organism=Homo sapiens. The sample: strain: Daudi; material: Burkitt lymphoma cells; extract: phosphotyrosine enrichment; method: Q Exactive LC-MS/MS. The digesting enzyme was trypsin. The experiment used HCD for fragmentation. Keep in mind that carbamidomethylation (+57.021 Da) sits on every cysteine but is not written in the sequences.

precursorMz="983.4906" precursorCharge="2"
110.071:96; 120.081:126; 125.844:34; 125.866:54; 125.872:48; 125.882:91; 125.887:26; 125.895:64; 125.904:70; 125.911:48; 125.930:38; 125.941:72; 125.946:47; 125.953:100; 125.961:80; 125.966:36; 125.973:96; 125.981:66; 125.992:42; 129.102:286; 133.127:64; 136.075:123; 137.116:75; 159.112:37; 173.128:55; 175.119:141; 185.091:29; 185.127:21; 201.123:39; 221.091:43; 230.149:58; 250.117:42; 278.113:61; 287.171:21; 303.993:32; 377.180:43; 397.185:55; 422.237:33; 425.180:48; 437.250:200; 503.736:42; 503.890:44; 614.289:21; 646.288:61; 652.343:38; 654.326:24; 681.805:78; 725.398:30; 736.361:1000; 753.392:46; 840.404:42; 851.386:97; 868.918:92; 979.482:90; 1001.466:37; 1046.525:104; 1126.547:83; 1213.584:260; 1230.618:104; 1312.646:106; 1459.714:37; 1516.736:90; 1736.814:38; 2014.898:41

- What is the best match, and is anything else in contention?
  1. TKGYGFVSFKDPSDYVR, confident

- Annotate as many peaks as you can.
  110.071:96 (?); 120.081:126 (immonium F); 125.844:34 (?); 125.866:54 (?); 125.872:48 (?); 125.882:91 (?); 125.887:26 (?); 125.895:64 (?); 125.904:70 (?); 125.911:48 (?); 125.930:38 (?); 125.941:72 (?); 125.946:47 (?); 125.953:100 (?); 125.961:80 (?); 125.966:36 (?); 125.973:96 (?); 125.981:66 (?); 125.992:42 (?); 129.102:286 (?); 133.127:64 (?); 136.075:123 (immonium Y); 137.116:75 (?); 159.112:37 (?); 173.128:55 (?); 175.119:141 (y1); 185.091:29 (int. PS); 185.127:21 (?); 201.123:39 (?); 221.091:43 (int. GY); 230.149:58 (b2); 250.117:42 (?); 278.113:61 (int. GYG); 287.171:21 (b3); 303.993:32 (?); 377.180:43 (?); 397.185:55 (?); 422.237:33 (?); 425.180:48 (int. GYGF); 437.250:200 (y3); 503.736:42 (?); 503.890:44 (?); 614.289:21 (?); 646.288:61 (?); 652.343:38 (?); 654.326:24 (b6); 681.805:78 (?); 725.398:30 (a7); 736.361:1000 (y6); 753.392:46 (b7); 840.404:42 (y14 2+); 851.386:97 (y7); 868.918:92 (y15 2+); 979.482:90 (y8); 1001.466:37 (?); 1046.525:104 (?); 1126.547:83 (y9); 1213.584:260 (y10); 1230.618:104 (b11); 1312.646:106 (y11); 1459.714:37 (y12); 1516.736:90 (y13); 1736.814:38 (y15); 2014.898:41 (?)

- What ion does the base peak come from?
  At m/z 736.361 the ion is y6, which denotes the last 6 residues (PSDYVR), charge 1+.

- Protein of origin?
  RNA-binding protein 42 (RBM42, Q9BTD8), residues 421 to 437.